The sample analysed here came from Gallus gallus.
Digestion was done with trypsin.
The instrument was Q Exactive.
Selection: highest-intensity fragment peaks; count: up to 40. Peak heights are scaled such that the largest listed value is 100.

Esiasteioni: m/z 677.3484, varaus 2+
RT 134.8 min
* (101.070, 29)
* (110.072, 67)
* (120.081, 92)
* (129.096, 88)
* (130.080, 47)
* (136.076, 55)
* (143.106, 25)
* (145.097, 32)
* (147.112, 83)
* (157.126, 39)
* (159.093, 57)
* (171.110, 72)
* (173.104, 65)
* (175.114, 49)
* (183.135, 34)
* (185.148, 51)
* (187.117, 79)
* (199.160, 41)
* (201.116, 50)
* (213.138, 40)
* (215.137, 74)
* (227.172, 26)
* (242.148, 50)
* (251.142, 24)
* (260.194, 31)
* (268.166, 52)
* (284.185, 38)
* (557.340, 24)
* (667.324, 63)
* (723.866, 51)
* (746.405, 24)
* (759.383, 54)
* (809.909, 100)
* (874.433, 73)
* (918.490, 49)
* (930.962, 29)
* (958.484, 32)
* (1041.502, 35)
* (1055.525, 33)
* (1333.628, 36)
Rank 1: IGAADLC[Methylthio]YIAAVK - probable, 90%
Chemical formula: C60H100N14O17S2
Precursor mass error: -0.7 ppm
Matched intensity: 15%
Bond coverage: 4 of 12
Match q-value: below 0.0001
Protein's organism: Gallus gallus
Observed mass: 1352.682 Da
Residues the ladder does not order: I1-G2, D5-V12
Matched peaks: 147.112 [y1]; 171.110 [b2]; 136.076 [imm. Y]; 242.148 [b3]; 1041.502 [y9]